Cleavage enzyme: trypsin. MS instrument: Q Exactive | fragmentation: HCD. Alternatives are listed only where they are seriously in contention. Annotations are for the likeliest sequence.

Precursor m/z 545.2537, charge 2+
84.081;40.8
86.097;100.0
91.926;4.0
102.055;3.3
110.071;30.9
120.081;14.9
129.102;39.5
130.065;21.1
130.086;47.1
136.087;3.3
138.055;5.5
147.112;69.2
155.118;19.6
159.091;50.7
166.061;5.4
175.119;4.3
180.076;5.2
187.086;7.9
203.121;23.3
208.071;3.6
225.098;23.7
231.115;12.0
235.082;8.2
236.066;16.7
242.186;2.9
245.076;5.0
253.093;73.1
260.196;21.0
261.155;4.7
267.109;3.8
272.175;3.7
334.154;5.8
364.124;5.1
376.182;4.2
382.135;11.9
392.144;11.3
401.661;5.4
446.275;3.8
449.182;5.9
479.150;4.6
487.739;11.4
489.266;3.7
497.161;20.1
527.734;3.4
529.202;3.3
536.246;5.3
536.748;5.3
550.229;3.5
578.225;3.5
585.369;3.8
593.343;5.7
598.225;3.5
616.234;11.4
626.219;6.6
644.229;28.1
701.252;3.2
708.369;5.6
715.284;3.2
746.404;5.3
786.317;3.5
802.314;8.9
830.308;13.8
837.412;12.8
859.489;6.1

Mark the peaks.
147.112 (y1) | 260.196 (y2) | 446.275 (y3) | 593.343 (y4) | 708.369 (y5) | 837.412 (y6) | 487.739 (y7++) | 253.093 (b2) | 382.135 (b3) | 497.161 (b4) | 644.229 (b5) | 830.308 (b6) | 129.102 (y1-H2O) | 130.086 (y1-NH3) | 242.186 (y2-H2O) | 235.082 (b2-H2O) | 364.124 (b3-H2O) | 479.150 (b4-H2O) | 626.219 (b5-H2O) | 225.098 (a2) | 616.234 (a5) | 802.314 (a6) | 536.246 (precursor-H2O++) | 245.076 (int ED) | 267.109 (int HE) | 334.154 (int FW) | 392.144 (int EDF) | 449.182 (int DFW) | 529.202 (int HEDF) | 578.225 (int EDFW) | 84.081 (imm(K-NH3)) | 86.097 (imm(L/I)) | 102.055 (imm(E)) | 110.071 (imm(H)) | 120.081 (imm(F)) | 159.091 (imm(W)) | 536.748 (precursor-H2O++ 13C)

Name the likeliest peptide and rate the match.
DHEDFWIK [very high]

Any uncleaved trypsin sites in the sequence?
Missed cleavages: none.